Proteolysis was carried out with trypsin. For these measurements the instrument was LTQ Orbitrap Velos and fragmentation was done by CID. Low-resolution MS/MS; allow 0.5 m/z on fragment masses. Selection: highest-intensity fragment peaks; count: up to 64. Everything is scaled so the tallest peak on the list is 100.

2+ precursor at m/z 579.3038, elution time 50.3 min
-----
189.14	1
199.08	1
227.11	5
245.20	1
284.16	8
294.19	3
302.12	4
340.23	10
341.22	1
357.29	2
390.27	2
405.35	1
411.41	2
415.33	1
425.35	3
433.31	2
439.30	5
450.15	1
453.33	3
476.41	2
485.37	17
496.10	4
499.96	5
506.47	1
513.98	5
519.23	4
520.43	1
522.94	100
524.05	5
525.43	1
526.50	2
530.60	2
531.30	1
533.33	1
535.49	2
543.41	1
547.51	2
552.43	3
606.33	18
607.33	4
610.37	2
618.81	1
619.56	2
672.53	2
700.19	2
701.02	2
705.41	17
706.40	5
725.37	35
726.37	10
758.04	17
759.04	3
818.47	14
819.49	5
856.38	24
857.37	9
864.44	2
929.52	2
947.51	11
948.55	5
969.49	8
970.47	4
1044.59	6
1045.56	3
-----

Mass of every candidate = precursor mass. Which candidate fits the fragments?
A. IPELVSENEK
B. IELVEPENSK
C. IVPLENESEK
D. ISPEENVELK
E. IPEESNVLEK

The answer is IPELVSENEK, option A. Matches (b and y ions) = 11 for A, 2 for B, 4 for C, 3 for D and 6 for E.

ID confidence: firm
Annotation: 390.27 [y3], 519.23 [y4], 606.33 [y5], 705.41 [y6], 818.47 [y7], 947.51 [y8], 1044.59 [y9], 522.94 [y9^2], 340.23 [b3], 453.33 [b4], 552.43 [b5], 425.35 [a4], 520.43 [y4 M+1], 607.33 [y5 M+1], 706.40 [y6 M+1], 819.49 [y7 M+1], 948.55 [y8 M+1], 1045.56 [y9 M+1]